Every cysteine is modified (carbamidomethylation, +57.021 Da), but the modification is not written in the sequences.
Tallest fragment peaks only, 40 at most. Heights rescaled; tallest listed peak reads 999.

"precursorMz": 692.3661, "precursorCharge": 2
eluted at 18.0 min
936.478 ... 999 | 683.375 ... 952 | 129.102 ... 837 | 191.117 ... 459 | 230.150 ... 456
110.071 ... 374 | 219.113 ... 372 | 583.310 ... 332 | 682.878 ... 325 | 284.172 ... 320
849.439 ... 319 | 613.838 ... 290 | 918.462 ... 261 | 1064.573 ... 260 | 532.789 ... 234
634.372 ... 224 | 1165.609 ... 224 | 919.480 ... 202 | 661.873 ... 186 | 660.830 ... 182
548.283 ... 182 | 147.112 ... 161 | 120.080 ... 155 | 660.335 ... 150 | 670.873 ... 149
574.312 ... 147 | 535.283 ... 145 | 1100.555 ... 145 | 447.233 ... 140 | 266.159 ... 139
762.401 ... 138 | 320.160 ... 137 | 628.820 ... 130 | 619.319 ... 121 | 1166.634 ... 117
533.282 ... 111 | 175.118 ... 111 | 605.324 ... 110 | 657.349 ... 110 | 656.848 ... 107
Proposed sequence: AFTKSSTLTYHK, probability 99%
Modifications: none
Bond coverage: 10 of 11
Peak labels:
110.071 imm(H)
120.080 imm(F)
129.102 y1-H2O+
147.112 y1+
191.117 a2+
219.113 b2+
230.150 internal TK
266.159 y2-H2O+
284.172 y2+
320.160 b3+
447.233 y3+
532.789 y9++
535.283 b5+
548.283 y4+
574.312 y10-H2O++
583.310 y10++
619.319 b11++
656.848 y11++
657.349 y11++ M+1
762.401 y6+
849.439 y7+
918.462 y8-H2O+
919.480 b9-H2O+
936.478 y8+
1064.573 y9+
1100.555 b10+
1165.609 y10+

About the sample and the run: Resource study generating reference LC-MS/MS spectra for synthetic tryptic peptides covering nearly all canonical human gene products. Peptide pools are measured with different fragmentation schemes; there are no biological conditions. Conditions of this sample: run type: standard. MS/MS fragmentation: HCD. Source: synthetic peptides.